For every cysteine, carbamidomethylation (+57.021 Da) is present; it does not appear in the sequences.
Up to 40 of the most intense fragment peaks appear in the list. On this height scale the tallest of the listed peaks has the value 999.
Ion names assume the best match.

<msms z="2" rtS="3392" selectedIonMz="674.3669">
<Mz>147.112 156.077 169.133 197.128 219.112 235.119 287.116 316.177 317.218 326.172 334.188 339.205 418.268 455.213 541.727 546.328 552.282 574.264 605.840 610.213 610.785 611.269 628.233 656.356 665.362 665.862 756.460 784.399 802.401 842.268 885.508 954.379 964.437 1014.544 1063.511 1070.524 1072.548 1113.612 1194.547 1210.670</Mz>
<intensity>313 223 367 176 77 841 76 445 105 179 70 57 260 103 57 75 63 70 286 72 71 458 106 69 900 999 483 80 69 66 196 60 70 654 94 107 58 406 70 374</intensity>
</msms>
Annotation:
147.112: y1 +K
317.218: y3 +GI
418.268: y4 +T
546.328: y5 +Q
756.460: y7 +PL
885.508: y8 +E
1014.544: y9 +E
1113.612: y10 +V
1210.670: y11 +P
605.840: y11(2+)
235.119: b2 +HP
334.188: b3 +V
802.401: b7
316.177: b3-18
574.264: b5-18
784.399: b7-18
1070.524: b10-18
665.362: parent-18(2+)
665.862: parent-17(2+)
169.133: int PV-28
197.128: int PV
326.172: int PVE
339.205: int PLQ
455.213: int PVEE
Ranking: {"HPVEEPLQTGIK": 0.99}
Modified residues: none | Formula: C60H98N16O19 | Monoisotopic mass: 1346.7194 Da | Precursor error: -0.1 ppm | Matched intensity: 82% | Source protein: ATP synthase subunit alpha (atpA, Q6MGM5) | Residues: 142-153 | Protein's organism: Bdellovibrio bacteriovorus | Measured neutral mass: 1346.719 Da | Order not shown by the fragments: P6-L7, G10-I11

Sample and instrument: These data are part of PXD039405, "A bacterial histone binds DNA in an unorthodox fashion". Sample details: organism: Bdellovibrio bacteriovorus; material: cells; extract: whole cell extract; method: Q Exactive, HCD, 120 min gradient. The digesting enzyme was trypsin. The fragments were produced by HCD.